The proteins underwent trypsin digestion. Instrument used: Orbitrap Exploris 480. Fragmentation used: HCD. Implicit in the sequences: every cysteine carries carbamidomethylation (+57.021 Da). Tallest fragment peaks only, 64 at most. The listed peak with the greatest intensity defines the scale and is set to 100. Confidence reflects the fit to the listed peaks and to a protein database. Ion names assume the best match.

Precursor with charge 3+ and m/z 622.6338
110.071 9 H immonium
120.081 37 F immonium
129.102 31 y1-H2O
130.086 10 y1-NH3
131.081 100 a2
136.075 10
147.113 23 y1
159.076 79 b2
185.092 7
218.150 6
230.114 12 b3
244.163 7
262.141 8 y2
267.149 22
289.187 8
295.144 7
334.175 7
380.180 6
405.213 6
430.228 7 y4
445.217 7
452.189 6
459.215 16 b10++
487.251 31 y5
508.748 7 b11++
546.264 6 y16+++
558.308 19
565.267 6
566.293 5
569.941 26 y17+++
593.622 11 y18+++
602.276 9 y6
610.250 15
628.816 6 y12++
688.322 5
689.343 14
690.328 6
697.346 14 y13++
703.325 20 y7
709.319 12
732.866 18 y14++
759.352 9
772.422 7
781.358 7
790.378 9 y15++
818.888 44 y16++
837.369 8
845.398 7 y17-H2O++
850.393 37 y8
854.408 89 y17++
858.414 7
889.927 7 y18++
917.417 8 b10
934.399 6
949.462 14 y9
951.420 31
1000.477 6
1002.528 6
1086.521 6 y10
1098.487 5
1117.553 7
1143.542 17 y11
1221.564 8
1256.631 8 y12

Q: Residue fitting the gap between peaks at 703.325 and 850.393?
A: With a residue mass of 147.068, phenylalanine (F) matches the gap of 147.068.

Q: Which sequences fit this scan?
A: SAAGDAHLGHVFTDGPADK (confidence 0.99)